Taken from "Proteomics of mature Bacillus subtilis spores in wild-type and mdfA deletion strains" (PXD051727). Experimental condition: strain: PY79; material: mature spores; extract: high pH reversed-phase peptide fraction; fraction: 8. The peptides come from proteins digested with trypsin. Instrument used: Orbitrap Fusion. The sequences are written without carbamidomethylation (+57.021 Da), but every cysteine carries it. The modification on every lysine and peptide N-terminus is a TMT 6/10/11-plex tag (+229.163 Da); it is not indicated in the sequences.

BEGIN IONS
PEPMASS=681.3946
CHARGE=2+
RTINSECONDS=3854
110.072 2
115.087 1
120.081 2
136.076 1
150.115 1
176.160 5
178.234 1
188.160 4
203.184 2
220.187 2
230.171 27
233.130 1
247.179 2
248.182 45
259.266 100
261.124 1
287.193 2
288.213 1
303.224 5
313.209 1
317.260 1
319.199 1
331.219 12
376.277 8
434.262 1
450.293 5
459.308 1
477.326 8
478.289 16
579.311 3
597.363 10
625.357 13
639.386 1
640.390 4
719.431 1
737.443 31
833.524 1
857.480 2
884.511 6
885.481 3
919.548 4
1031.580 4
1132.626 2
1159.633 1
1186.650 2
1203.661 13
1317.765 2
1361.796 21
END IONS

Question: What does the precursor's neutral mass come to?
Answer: It is 1360.775 Da, since (m/z − 1.00728) × 2 gives that value.

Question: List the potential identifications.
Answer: TFFPYTK
Confidence: 0.99

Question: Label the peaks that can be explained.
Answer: y1 376.277; y2 477.326; y3 640.390; y4 737.443; y5 884.511; y6 1031.580; b1 331.219; b2 478.289; b3 625.357; b5 885.481; y4-H2O 719.431; a1 303.224; a2 450.293; a3 597.363; a5 857.480; p 1361.796; imm F 120.081; imm Y 136.076; intact tag 230.171

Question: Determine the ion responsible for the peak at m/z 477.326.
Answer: That's y2 at m/z 477.326, in other words the last 2 residues (TK), charge 1+.